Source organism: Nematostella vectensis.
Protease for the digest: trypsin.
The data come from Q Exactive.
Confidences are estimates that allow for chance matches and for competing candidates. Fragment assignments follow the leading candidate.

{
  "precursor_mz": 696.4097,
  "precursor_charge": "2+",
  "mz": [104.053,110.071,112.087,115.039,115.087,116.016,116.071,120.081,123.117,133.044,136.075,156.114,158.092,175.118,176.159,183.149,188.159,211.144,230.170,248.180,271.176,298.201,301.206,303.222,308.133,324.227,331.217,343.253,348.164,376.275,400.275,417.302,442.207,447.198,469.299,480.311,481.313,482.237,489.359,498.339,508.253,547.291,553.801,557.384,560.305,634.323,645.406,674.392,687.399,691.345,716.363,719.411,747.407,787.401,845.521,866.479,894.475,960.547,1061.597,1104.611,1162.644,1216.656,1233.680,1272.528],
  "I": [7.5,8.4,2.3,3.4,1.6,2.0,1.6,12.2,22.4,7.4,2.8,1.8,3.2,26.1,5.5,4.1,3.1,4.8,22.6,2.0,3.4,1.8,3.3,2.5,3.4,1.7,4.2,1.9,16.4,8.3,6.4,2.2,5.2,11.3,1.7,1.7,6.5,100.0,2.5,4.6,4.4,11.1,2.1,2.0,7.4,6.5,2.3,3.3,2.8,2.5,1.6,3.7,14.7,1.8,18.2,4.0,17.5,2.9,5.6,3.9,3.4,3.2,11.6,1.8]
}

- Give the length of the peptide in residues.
  The peptide is 10 residues long.

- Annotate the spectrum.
  - y1, 175.12
- y4, 498.34
- y5, 645.41
- y7, 845.52
- y8, 960.55
- y9, 1061.60
- b1, 331.22
- b3, 547.29
- b4, 634.32
- b5, 747.41
- b6, 894.48
- b8, 1104.61
- y1-NH3, 158.09
- y2-NH3, 271.18
- y4-NH3, 481.31
- a1, 303.22
- a5, 719.41
- a6, 866.48
- precursor-H2O 2+, 687.40
- int PLL, 324.23
- imm R-NH3, 112.09
- imm F, 120.08
- tag ion, 230.17

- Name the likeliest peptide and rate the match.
  [TMT6plex]-TTDSLFPLLR
Posterior probability: 99%
Alternatives: nothing close

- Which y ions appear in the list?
  y1, y4, y5, y7, y8 and y9.